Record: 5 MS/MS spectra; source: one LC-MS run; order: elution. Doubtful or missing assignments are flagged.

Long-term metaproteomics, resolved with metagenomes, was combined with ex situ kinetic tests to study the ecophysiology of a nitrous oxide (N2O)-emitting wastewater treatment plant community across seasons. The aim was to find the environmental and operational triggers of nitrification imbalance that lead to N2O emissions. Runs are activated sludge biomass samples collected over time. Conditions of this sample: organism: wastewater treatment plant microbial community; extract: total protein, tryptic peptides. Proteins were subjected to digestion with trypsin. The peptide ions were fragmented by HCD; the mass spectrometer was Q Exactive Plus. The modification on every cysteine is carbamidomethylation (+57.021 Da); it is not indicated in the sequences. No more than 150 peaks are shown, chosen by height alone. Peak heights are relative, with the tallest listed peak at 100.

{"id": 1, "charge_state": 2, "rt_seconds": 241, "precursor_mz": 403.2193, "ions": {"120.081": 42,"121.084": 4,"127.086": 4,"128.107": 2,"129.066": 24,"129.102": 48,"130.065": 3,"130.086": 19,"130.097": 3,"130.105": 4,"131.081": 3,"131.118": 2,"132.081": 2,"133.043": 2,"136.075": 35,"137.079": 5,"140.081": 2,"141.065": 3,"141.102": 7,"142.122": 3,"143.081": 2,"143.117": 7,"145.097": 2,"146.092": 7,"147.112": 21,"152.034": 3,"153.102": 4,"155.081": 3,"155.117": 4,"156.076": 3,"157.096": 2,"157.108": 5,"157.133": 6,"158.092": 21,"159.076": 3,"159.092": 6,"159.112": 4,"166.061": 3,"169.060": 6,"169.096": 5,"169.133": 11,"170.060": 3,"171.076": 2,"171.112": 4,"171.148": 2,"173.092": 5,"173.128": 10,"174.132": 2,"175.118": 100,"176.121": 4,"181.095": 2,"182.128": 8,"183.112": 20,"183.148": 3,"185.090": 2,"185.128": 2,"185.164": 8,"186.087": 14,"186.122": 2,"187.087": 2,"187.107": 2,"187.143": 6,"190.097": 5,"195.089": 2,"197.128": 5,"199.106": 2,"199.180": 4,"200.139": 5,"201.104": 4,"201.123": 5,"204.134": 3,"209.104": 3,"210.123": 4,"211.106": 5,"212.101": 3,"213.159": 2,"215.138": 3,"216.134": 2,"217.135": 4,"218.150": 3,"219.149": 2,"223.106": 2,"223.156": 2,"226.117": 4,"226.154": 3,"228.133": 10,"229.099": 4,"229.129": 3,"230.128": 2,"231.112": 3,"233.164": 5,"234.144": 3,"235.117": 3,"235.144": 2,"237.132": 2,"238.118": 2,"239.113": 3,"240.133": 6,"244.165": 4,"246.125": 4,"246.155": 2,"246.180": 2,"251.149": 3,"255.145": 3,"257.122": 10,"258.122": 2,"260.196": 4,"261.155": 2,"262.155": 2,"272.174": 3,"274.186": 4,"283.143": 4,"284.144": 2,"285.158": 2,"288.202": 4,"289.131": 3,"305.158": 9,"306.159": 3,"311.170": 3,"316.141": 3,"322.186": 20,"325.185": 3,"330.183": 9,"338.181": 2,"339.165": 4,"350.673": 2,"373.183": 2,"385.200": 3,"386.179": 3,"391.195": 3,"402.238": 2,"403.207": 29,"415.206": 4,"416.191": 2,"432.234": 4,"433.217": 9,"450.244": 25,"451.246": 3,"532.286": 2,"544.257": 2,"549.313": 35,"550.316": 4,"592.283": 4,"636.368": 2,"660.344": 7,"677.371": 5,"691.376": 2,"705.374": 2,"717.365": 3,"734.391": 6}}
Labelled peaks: 175.118 [y1], 322.186 [y2], 450.244 [y3], 549.313 [y4], 677.371 [y5], 734.391 [y6], 129.066 [b2], 257.122 [b3], 157.108 [y1-H2O], 158.092 [y1-NH3], 305.158 [y2-NH3], 432.234 [y3-H2O], 433.217 [y3-NH3], 532.286 [y4-NH3], 660.344 [y5-NH3], 717.365 [y6-NH3], 239.113 [b3-H2O], 338.181 [b4-H2O], 339.165 [b4-NH3], 229.129 [a3], 186.087 [int(GQ)], 200.139 [int(QV-CO)], 228.133 [int(QV)], 120.081 [immonium F], 121.084 [immonium F iso1], 176.121 [y1 iso1], 306.159 [y2-NH3 iso1], 451.246 [y3 iso1], 550.316 [y4 iso1]
Putative peptide: AGQVQFR (fairly high, 95%)

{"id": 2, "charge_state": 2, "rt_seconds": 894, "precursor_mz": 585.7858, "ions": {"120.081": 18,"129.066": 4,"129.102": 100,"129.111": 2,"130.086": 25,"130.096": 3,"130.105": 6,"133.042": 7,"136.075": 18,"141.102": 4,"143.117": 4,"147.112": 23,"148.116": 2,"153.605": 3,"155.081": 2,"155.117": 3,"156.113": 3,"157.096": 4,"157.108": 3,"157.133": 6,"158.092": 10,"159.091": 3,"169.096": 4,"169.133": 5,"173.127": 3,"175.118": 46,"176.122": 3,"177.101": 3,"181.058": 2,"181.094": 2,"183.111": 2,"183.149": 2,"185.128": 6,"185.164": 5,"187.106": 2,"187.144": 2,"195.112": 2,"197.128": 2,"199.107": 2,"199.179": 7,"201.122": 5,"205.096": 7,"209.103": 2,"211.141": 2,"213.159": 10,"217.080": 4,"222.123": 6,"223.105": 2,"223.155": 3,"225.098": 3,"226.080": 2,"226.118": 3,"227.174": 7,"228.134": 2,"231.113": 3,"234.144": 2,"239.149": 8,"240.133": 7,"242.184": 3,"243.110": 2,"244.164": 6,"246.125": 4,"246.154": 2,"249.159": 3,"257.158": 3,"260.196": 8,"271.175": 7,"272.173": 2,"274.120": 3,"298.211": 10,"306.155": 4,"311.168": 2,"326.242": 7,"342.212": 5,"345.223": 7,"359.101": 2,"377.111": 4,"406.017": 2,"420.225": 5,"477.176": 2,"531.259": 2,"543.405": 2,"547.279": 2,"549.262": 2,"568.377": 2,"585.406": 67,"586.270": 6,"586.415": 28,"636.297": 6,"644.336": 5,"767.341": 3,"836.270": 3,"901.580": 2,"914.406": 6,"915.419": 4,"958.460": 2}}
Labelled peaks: 147.112 [y1], 260.196 [y2], 420.225 [y3], 549.262 [y4], 636.297 [y5], 767.341 [y6], 914.406 [y7], 257.158 [b2], 129.102 [y1-H2O], 130.086 [y1-NH3], 242.184 [y2-H2O], 531.259 [y4-H2O], 239.149 [b2-H2O], 240.133 [b2-NH3], 359.101 [int(SEC-H2O)], 377.111 [int(SEC)], 120.081 [immonium F], 133.042 [immonium C(cam)], 148.116 [y1 iso1]
Putative peptide: KQFMSECLK (high, 98%)

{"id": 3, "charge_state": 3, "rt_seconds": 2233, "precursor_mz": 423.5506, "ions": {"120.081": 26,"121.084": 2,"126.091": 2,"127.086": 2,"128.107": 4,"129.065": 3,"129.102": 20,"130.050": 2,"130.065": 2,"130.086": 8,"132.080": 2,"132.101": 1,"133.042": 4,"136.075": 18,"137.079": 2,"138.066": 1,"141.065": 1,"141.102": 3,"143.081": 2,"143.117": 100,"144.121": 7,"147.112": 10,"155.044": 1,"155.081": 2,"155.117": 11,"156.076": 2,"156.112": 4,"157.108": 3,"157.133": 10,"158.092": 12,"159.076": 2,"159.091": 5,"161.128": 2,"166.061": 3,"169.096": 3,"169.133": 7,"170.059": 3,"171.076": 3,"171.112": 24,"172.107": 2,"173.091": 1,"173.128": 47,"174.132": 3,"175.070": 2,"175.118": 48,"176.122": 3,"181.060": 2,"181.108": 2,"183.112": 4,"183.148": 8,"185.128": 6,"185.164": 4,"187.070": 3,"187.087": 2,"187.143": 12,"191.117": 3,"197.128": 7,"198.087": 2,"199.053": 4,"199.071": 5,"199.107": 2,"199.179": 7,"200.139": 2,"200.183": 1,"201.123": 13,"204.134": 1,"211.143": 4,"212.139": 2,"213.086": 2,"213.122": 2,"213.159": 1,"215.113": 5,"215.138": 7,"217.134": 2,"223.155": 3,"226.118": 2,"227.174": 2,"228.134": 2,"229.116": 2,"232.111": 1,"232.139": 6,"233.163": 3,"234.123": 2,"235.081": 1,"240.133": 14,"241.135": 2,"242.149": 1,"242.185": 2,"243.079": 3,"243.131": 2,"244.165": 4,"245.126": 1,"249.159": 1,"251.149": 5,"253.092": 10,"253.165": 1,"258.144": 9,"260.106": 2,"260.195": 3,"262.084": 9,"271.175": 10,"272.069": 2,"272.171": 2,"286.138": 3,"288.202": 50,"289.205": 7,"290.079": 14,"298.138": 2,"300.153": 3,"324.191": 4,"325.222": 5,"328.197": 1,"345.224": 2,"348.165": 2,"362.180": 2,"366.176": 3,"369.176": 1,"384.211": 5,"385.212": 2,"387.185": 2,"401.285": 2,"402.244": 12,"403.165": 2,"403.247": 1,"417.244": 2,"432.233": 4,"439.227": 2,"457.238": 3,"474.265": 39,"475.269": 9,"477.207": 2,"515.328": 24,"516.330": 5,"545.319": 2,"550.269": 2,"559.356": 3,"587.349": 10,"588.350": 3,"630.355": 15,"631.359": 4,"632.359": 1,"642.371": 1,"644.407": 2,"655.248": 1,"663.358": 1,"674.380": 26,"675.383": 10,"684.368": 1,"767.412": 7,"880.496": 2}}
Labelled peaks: 175.118 [y1], 232.139 [y2], 345.224 [y3], 402.244 [y4], 515.328 [y5], 630.355 [y6], 767.412 [y7], 384.211 [y7++], 880.496 [y8], 260.106 [b2], 157.108 [y1-H2O], 158.092 [y1-NH3], 215.113 [y2-NH3], 328.197 [y3-NH3], 232.111 [a2], 133.042 [immonium C(cam)], 176.122 [y1 iso1], 403.247 [y4 iso1], 516.330 [y5 iso1], 631.359 [y6 iso1], 632.359 [y6 iso2]
Putative peptide: VCEIHDLGIGR (high, 99%)

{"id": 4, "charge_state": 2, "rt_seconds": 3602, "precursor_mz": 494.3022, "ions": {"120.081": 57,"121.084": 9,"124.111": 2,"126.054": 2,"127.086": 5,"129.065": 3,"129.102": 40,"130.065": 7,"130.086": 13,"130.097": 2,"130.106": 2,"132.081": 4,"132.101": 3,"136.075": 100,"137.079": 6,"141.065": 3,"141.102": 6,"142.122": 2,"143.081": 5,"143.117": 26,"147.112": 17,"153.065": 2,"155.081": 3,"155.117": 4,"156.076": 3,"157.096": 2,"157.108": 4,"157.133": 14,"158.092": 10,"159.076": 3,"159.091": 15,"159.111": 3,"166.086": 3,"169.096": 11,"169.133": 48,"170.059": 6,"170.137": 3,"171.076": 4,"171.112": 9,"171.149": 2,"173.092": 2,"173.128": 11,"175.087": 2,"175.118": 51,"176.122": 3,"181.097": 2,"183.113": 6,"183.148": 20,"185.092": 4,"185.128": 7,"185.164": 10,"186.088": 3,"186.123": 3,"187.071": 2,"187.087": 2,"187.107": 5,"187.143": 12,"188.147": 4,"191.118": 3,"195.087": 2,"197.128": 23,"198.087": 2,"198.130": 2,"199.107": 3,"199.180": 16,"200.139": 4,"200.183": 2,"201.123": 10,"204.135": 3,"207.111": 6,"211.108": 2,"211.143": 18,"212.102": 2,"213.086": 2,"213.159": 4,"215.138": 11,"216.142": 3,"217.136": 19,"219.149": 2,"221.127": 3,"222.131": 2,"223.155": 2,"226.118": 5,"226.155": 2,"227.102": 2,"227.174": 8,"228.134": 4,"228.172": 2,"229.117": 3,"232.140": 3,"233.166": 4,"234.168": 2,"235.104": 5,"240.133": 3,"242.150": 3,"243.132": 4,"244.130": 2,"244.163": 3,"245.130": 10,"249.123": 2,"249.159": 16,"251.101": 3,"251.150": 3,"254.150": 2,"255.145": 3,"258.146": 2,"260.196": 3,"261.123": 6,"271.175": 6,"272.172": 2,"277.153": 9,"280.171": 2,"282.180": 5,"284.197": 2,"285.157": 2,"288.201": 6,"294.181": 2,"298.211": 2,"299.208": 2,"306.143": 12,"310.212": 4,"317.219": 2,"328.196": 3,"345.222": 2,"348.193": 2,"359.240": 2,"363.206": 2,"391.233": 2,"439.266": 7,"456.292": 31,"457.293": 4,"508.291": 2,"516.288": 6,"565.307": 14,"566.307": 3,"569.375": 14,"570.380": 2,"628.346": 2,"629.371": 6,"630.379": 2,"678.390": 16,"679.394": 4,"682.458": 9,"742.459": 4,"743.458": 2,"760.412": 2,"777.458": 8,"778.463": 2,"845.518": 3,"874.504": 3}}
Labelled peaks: 175.118 [y1], 288.201 [y2], 345.222 [y3], 678.390 [y6], 777.458 [y7], 874.504 [y8], 211.143 [b2], 310.212 [b3], 157.108 [y1-H2O], 158.092 [y1-NH3], 271.175 [y2-NH3], 328.196 [y3-NH3], 183.148 [a2], 136.075 [immonium Y], 137.079 [immonium Y iso1], 176.122 [y1 iso1], 679.394 [y6 iso1], 778.463 [y7 iso1]
Putative peptide: IPVAVYGLR (low, 55%)

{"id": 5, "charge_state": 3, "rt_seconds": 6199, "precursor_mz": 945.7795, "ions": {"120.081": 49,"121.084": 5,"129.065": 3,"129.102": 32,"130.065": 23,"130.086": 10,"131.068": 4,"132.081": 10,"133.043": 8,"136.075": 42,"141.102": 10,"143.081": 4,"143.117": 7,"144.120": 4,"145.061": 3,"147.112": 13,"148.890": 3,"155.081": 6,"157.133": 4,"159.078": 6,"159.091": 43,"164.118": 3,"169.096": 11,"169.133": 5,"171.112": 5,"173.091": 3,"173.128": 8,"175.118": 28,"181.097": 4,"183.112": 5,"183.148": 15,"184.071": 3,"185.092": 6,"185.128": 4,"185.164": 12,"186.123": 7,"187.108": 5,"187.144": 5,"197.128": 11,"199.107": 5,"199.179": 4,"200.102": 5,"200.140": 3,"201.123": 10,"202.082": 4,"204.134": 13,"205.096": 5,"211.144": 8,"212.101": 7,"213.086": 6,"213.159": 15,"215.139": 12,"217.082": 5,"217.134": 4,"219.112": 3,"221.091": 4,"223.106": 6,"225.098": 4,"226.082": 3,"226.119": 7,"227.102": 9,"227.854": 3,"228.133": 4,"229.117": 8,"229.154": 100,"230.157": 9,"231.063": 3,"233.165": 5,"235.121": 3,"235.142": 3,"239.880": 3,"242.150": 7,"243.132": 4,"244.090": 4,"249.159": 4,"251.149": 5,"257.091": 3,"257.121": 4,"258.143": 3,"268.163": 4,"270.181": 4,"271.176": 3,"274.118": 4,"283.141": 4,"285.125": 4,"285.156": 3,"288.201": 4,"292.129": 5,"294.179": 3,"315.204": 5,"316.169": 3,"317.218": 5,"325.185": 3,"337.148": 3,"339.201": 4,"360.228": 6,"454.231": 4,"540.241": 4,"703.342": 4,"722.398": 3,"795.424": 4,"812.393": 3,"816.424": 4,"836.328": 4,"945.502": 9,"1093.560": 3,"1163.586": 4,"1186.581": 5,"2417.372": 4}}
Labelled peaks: no assignments
Putative peptide: unidentified